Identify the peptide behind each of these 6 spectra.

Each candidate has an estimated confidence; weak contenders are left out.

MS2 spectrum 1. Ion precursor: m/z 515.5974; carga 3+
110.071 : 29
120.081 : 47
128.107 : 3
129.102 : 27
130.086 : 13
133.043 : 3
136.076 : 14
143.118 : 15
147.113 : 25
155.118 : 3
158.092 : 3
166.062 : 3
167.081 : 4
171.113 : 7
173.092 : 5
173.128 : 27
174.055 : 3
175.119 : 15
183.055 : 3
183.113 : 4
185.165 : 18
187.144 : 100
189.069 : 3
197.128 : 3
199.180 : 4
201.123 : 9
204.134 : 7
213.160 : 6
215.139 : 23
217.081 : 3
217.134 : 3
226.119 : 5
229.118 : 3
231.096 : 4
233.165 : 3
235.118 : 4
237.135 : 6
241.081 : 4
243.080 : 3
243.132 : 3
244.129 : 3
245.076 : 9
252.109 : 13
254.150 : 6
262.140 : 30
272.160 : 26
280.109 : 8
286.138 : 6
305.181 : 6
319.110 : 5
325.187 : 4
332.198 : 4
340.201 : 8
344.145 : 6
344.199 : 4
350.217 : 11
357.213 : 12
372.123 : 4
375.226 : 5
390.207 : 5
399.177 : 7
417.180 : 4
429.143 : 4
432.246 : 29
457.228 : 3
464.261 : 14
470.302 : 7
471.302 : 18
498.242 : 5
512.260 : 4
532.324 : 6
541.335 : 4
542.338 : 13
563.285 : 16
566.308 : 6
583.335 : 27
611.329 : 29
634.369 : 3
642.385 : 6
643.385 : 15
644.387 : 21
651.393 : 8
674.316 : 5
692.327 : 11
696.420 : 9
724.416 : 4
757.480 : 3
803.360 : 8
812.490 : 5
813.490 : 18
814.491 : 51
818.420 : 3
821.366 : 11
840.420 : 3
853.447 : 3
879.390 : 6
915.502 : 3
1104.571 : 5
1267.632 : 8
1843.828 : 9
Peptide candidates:
* IVHNFLEEMGLDK | 99%
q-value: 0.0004
Observed mass: 1543.770 Da
Labelled peaks:
  110.071 imm. H
  120.081 imm. F
  129.102 y1-H2O
  130.086 y1-NH3
  147.113 y1
  185.165 a2
  213.160 b2
  244.129 y2-H2O
  262.140 y2
  286.138 int(GLD)
  350.217 b3
  357.213 y3-H2O
  375.226 y3
  399.177 int(HNF)
  417.180 int(MGLD)
  432.246 y4
  464.261 b4
  498.242 int(VHNF)
  512.260 int(HNFL)
  563.285 y5
  583.335 a5
  611.329 b5
  674.316 y6-H2O
  692.327 y6
  696.420 a6
  724.416 b6
  803.360 y7-H2O
  821.366 y7

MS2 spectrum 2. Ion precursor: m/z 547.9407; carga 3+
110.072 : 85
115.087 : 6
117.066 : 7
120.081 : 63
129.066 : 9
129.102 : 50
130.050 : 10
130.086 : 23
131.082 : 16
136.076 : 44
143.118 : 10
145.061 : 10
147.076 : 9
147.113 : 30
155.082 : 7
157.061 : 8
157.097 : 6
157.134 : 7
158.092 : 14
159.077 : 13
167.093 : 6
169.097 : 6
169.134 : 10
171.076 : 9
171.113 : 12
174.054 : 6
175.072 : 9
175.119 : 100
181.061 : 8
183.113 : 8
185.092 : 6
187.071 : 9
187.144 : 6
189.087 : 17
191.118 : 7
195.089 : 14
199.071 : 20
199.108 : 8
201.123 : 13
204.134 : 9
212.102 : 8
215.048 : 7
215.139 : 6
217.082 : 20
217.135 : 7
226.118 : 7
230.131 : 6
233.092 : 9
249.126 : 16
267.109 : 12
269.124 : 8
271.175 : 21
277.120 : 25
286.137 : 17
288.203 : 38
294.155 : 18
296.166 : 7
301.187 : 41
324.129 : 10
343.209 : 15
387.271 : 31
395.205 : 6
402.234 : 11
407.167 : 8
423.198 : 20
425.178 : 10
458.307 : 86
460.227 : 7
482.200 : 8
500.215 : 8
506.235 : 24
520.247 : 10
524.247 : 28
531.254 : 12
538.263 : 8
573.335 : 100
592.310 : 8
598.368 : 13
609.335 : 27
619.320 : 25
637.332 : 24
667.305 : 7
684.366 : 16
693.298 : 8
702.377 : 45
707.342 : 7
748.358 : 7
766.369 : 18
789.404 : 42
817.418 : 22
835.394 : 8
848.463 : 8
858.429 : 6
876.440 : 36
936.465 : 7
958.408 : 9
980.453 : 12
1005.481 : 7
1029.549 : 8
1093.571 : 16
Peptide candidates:
* VGHETIESSEDAVLR | 99%
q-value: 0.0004
Observed mass: 1640.800 Da
Labelled peaks:
  110.072 imm. H
  129.102 a2
  143.118 int(AV-CO)
  147.076 int(SS-CO)
  157.061 int(SS-H2O)
  157.097 b2
  158.092 y1-NH3
  159.077 int(DA-CO)
  167.093 int(GH-CO)
  171.113 int(AV)
  175.072 int(SS)
  175.119 y1
  187.071 int(DA)
  187.144 int(TI-CO)
  189.087 int(ES-CO)
  195.089 int(GH)
  199.071 int(ES-H2O)
  212.102 b4 2+
  215.139 int(TI)
  217.082 int(ES)
  267.109 int(HE)
  271.175 y2-NH3
  286.137 int(DAV)
  288.203 y2
  294.155 b3
  324.129 int(GHE)
  387.271 y3
  395.205 y7 2+
  423.198 b4
  425.178 int(GHET)
  458.307 y4
  506.235 b5-H2O
  524.247 b5
  573.335 y5
  609.335 a6
  619.320 b6-H2O
  637.332 b6
  684.366 y6-H2O
  702.377 y6
  748.358 b7-H2O
  766.369 b7
  789.404 y7
  835.394 b8-H2O
  858.429 y8-H2O
  876.440 y8
  1005.481 y9

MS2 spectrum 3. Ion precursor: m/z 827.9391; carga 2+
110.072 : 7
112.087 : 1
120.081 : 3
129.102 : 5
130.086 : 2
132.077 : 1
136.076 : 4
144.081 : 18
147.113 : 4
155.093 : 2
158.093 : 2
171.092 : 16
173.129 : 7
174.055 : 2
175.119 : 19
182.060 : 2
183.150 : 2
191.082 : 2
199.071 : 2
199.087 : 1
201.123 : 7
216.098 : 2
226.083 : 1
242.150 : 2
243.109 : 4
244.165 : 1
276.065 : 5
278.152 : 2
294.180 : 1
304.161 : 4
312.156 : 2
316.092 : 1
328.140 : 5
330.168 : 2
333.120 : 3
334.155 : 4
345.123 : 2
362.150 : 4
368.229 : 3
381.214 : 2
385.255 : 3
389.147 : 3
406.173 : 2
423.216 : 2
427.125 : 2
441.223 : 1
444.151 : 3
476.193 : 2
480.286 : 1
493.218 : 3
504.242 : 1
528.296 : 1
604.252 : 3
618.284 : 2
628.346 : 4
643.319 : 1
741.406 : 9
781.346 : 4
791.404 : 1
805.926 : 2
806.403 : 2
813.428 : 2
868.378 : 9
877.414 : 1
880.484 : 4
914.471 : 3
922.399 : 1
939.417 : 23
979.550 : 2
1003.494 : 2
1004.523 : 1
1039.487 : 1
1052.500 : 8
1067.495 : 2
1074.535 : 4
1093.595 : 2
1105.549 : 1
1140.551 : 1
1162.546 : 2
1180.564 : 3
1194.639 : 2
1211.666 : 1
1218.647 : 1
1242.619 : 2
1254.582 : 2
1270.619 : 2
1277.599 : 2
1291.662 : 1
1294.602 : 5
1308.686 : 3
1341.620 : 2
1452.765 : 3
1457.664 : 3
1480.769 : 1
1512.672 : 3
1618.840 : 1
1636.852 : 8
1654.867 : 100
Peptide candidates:
* (+42.01)-SSLNTNVRPQMPLR | 90%
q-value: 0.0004
Observed mass: 1653.864 Da
Labelled peaks:
  112.087 imm. R-NH3
  158.093 y1-NH3
  175.119 y1
  199.071 b2-H2O
  312.156 b3-H2O
  330.168 b3
  368.229 y3-NH3
  385.255 y3
  741.406 y6
  880.484 y7-NH3
  914.471 b8
  979.550 y8-NH3
  1093.595 y9-NH3
  1194.639 y10-NH3
  1211.666 y10
  1242.619 a11
  1270.619 b11
  1308.686 y11-NH3
  1452.765 a13
  1480.769 b13
  1654.867 precursor

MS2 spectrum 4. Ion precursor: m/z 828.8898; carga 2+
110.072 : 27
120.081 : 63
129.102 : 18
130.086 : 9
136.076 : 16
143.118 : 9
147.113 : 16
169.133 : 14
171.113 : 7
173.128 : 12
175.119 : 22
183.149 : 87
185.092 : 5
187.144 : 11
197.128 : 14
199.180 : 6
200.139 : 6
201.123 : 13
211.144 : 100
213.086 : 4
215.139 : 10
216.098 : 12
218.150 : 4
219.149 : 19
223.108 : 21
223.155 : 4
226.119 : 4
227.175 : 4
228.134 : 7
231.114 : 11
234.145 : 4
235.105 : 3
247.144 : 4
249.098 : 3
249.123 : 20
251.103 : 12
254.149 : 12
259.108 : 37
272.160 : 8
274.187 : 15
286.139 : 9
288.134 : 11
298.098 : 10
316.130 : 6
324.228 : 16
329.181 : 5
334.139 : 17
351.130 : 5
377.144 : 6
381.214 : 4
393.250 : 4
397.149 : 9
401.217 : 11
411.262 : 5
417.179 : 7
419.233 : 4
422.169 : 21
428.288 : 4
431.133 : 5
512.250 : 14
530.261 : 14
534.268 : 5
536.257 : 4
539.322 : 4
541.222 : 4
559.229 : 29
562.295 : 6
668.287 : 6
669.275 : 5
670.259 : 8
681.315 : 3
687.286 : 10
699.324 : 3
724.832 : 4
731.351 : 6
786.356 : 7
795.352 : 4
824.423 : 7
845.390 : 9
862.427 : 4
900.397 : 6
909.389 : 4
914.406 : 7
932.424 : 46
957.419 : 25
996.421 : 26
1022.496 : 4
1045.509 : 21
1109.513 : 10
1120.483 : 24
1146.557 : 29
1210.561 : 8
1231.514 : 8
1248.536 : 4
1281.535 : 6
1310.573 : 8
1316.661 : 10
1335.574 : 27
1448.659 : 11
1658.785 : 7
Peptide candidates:
* EFGLTISNNM(+15.99)MEVR | 95%
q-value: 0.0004
Observed mass: 1655.765 Da
Labelled peaks:
  120.081 imm. F
  175.119 y1
  249.123 a2
  254.149 int(GLT-H2O)
  259.108 b2-H2O
  272.160 int(GLT)
  274.187 y2
  316.130 b3-H2O
  334.139 b3
  530.261 b5-H2O
  534.268 y4
  681.315 y5
  731.351 y6-CH4SO
  795.352 y6
  845.390 b8-NH3
  862.427 b8
  909.389 y7
  932.424 y8-CH4SO
  996.421 y8
  1045.509 y9-CH4SO
  1109.513 y9
  1146.557 y10-CH4SO
  1210.561 y10
  1316.661 y12-CH4SO

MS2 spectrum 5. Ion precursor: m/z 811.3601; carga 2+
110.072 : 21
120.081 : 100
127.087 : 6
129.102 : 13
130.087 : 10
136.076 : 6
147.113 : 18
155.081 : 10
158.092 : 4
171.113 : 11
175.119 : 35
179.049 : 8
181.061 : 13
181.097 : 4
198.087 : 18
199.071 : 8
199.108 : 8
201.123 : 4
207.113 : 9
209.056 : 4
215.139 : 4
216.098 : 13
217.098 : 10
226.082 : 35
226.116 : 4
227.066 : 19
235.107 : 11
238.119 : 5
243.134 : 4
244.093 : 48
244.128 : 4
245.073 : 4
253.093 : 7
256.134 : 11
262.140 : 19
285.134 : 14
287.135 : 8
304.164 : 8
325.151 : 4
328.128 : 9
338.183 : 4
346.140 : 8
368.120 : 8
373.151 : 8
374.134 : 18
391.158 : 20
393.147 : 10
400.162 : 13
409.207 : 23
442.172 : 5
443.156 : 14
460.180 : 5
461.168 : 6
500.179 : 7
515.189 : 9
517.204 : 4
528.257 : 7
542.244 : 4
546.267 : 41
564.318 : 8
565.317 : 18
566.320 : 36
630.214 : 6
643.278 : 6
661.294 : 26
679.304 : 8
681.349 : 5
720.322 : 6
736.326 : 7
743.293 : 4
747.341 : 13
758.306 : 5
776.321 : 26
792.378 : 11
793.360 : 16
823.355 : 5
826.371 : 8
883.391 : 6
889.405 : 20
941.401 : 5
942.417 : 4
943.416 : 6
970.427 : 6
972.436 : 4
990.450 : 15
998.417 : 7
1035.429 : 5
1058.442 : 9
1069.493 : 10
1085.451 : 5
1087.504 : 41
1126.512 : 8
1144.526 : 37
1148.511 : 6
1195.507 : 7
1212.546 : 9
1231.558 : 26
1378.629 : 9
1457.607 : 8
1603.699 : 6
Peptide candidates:
* QDFSGPTLDDHFDK | 99%
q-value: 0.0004
Observed mass: 1620.706 Da
Labelled peaks:
  110.072 imm. H
  120.081 imm. F
  127.087 int(GP-CO)
  129.102 y1-H2O
  130.087 y1-NH3
  147.113 y1
  155.081 int(GP)
  171.113 int(PT-CO)
  181.097 int(PT-H2O)
  199.108 int(PT)
  207.113 int(FS-CO)
  215.139 int(TL)
  216.098 a2
  217.098 int(FS-H2O)
  226.082 b2-H2O
  227.066 b2-NH3
  235.107 int(FS)
  244.093 b2
  244.128 y2-H2O
  253.093 int(DH)
  262.140 y2
  285.134 int(HF)
  368.120 int(DDH)
  373.151 b3-H2O
  374.134 b3-NH3
  391.158 b3
  400.162 int(DHF)
  409.207 y3
  460.180 b4-H2O
  461.168 b4-NH3
  515.189 int(DDHF)
  517.204 b5-H2O
  528.257 y4-H2O
  542.244 int(PTLDD)
  546.267 y4
  643.278 y5-H2O
  661.294 y5
  679.304 int(PTLDDH)
  758.306 y6-H2O
  776.321 y6
  889.405 y7
  943.416 b9-H2O
  972.436 y8-H2O
  990.450 y8
  1058.442 b10-H2O
  1069.493 y9-H2O
  1087.504 y9
  1126.512 y10-H2O
  1144.526 y10
  1195.507 b11-H2O
  1231.558 y11
  1378.629 y12
  1457.607 b13-H2O

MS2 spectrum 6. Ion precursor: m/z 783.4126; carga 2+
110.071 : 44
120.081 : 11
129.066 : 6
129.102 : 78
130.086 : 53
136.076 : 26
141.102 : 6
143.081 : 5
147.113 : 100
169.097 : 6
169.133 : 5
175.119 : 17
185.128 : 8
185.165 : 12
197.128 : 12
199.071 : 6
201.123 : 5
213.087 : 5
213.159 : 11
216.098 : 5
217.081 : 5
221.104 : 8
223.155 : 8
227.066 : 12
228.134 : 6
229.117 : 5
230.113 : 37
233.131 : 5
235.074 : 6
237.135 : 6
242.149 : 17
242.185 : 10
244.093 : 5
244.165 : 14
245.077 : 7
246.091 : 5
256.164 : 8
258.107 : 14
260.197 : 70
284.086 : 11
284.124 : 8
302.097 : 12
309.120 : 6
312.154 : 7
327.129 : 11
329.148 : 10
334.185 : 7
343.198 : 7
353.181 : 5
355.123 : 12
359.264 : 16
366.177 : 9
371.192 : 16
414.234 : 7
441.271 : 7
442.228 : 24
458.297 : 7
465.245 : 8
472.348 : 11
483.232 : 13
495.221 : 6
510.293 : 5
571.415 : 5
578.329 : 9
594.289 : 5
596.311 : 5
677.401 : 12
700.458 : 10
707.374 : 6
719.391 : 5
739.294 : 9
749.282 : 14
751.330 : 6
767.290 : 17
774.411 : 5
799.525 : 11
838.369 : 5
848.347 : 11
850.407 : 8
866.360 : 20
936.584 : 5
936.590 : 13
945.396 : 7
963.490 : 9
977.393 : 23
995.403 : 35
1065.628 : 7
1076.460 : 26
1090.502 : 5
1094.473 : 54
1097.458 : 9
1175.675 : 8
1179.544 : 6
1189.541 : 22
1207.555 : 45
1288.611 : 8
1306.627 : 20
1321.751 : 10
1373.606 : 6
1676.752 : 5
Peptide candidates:
* EDGAQEHVEVLVIK | 99%
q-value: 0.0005
Observed mass: 1564.811 Da
Labelled peaks:
  110.071 imm. H
  129.066 int(GA)
  129.102 y1-H2O
  130.086 y1-NH3
  147.113 y1
  185.165 int(VL-CO)
  201.123 int(VE-CO)
  213.159 int(VL)
  217.081 a2
  227.066 b2-H2O
  229.117 int(VE)
  230.113 int(QE-CO)
  237.135 int(HV)
  242.185 y2-H2O
  244.093 int(DGA)
  245.077 b2
  258.107 int(QE)
  260.197 y2
  284.086 b3-H2O
  302.097 b3
  355.123 b4-H2O
  359.264 y3
  366.177 int(EHV)
  441.271 int(VEVL)
  465.245 int(HVEV)
  472.348 y4
  495.221 int(EHVE)
  571.415 y5
  700.458 y6
  739.294 a7
  749.282 b7-H2O
  767.290 b7
  774.411 precursor-H2O 2+
  799.525 y7
  838.369 a8
  848.347 b8-H2O
  866.360 b8
  936.590 y8
  977.393 b9-H2O
  995.403 b9
  1065.628 y9
  1076.460 b10-H2O
  1094.473 b10
  1175.675 y10-H2O
  1189.541 b11-H2O
  1207.555 b11
  1288.611 b12-H2O
  1306.627 b12
  1321.751 y12

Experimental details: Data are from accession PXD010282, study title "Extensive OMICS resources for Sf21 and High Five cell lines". Organisms in this study: Spodoptera frugiperda and Trichoplusia ni. Enzyme used for proteolysis: trypsin. These are deconvoluted peaks, so an ion of higher charge, the precursor included, can appear at its 1+ m/z.